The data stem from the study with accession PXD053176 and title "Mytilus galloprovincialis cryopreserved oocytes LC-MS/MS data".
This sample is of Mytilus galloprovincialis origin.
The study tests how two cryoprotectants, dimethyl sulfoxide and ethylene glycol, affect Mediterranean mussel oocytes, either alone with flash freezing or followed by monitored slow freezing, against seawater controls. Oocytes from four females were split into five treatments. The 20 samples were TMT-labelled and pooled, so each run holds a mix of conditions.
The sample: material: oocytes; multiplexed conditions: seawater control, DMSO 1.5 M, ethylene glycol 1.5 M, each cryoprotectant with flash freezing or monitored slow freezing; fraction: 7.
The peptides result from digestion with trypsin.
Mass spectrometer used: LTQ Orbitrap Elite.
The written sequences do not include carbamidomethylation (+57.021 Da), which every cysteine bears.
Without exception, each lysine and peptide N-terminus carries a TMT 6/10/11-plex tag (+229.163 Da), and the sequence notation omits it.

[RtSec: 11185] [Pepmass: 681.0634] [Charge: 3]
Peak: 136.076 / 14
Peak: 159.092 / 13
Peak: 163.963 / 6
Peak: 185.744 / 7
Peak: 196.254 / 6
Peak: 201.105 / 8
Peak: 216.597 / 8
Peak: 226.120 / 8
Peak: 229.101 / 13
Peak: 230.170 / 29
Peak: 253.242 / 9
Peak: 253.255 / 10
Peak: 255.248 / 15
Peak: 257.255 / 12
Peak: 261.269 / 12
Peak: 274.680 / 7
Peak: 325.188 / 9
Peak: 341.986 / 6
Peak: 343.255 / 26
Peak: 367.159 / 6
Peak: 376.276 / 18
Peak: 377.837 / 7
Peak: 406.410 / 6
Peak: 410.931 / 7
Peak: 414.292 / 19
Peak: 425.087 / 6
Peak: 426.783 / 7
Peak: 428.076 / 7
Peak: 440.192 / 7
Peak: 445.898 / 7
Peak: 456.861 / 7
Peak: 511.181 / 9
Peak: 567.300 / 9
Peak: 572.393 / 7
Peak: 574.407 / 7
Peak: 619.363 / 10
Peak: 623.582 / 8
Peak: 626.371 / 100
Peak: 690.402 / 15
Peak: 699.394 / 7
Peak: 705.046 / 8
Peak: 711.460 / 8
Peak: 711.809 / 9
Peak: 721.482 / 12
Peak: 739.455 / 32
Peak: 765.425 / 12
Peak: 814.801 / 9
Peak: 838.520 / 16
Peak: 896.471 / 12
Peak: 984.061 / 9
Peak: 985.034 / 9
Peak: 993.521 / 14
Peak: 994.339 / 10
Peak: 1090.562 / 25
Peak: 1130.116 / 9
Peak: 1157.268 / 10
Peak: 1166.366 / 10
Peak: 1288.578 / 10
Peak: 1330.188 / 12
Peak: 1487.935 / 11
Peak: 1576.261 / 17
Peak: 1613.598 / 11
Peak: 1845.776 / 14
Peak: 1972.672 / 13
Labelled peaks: [(765.425, "y6"), (896.471, "y7"), (993.521, "y8"), (1090.562, "y9"), (343.255, "b1"), (414.292, "b2"), (626.371, "b4"), (739.455, "b5"), (838.520, "b6"), (699.394, "y12-H2O++"), (711.460, "a5"), (567.300, "internal PPMIQ"), (136.076, "immonium Y"), (230.170, "intact tag")]
Top hit: IAPDIVLPPMIQYVSR, firm, 99%
Mods: only the fixed ones; Formula: C92[13C]4H158N21[15N]O24S; Precursor mass error: +1.9 ppm; Backbone bonds with an ion: 9 of 15; Residues whose order the peaks leave open: P3-D4, I11-R16